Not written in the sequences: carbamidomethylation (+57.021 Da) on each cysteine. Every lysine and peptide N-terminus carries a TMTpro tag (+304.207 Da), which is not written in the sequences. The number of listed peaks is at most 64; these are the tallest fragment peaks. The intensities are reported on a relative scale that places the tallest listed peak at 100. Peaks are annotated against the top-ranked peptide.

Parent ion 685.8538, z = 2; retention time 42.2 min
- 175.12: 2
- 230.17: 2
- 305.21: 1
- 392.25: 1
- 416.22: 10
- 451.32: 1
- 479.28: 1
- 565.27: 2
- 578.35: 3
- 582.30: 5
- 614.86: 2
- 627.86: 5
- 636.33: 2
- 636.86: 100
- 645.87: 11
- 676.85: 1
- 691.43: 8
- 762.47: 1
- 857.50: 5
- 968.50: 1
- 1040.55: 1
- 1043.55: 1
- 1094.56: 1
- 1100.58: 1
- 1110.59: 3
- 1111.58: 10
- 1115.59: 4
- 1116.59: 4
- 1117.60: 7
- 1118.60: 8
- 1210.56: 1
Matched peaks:
y1: 175.12
y4: 416.22
b1: 392.25
b2: 479.28
b3: 578.35
b4: 691.43
y6-H3PO4: 582.30
b6-H3PO4: 857.50
p-H3PO4^2: 636.86
p-H2O^2: 676.85
cleaved tag: 305.21
Rank 1: SSVLPS[+79.9663]PSGR
Certainty: secure, 99%
Other contenders: nothing close
Formula: C49[13C]7H97N14[15N]2O21P | Calculated mass: 1369.6927 Da | Backbone bonds with an ion: 6 of 9 | Protein: Nuclear pore complex protein Nup214 (NUP214, P35658) | Observed mass: 1369.693 Da | Residues the ladder does not order: P5-S6, P7-G9

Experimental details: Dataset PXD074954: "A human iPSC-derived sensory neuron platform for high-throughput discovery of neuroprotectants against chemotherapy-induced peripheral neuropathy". The sample comes from Homo sapiens. Experimental condition: run type: fraction series; extract: Fe-NTA phosphopeptide enrichment; fraction: 18. enzyme=trypsin. Data were collected with HCD fragmentation on Orbitrap Ascend.